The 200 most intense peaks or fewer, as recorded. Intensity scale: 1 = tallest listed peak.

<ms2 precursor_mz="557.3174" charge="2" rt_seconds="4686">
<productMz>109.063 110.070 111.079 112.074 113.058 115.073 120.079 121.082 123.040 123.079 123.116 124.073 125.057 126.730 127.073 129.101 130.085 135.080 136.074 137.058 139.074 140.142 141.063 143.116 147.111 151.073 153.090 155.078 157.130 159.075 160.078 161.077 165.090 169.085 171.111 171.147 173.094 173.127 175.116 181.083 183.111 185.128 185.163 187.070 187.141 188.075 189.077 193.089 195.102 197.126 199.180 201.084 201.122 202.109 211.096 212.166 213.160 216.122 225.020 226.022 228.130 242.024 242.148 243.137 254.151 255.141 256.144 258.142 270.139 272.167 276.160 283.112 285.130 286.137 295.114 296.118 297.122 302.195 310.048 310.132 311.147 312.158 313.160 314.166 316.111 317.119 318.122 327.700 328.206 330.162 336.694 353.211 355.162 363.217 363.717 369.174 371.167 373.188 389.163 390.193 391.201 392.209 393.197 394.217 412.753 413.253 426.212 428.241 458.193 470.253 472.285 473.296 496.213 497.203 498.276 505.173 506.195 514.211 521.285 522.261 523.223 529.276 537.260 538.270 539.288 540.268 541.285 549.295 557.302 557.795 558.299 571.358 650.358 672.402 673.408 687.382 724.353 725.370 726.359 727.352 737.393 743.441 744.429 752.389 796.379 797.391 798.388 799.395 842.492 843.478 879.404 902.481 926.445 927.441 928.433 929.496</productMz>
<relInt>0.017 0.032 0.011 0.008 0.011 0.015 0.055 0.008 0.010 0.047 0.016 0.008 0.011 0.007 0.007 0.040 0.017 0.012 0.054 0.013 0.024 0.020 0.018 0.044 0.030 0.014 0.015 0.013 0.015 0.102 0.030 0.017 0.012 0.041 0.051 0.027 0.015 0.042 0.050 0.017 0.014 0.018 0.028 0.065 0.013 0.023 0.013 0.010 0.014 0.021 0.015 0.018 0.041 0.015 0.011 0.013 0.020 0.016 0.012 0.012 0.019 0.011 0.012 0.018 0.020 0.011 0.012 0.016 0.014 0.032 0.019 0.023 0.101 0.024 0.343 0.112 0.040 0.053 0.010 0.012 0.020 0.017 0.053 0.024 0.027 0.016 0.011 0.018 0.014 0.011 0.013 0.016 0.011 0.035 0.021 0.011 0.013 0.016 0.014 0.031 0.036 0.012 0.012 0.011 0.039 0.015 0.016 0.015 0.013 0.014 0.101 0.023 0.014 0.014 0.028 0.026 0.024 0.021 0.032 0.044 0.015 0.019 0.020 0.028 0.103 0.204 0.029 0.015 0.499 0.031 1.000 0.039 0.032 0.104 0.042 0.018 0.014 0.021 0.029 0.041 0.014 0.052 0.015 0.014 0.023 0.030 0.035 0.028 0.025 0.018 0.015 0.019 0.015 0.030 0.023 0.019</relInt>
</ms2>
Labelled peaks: 175.116 -> y1 +R, 472.285 -> y4 +IPS, 571.358 -> y5 +V, 672.402 -> y6 +T, 743.441 -> y7 +A, 171.111 -> b1 +[Acetyl]-K, 242.148 -> b2 +A, 470.253 -> b9^2, 327.700 -> y6-H2O^2, 363.217 -> y7-H2O^2, 313.160 -> b6-NH3^2, 143.116 -> a1, 363.717 -> y7-H2O^2 isotope, 673.408 -> y6 isotope
Peptide matches:
1) [Acetyl]-KAEATVIPSR - 95%
Modifications: acetylation on the N-terminus | Calculated mass: 1112.6190 Da | Precursor mass error: +1.1 ppm | Explained intensity: 11% | Bonds covered: 7 of 9 | From protein: Membrane-spanning 4-domains subfamily A member 10 (MS4A10, Q96PG2) | Order taken from the database: I7-S9

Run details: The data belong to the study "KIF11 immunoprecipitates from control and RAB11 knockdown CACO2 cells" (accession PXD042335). Species: Homo sapiens. The sample: strain: Caco2; material: cell lysate immunoprecipitate. Digestion was done with trypsin. Acquisition: HCD on Q Exactive HF.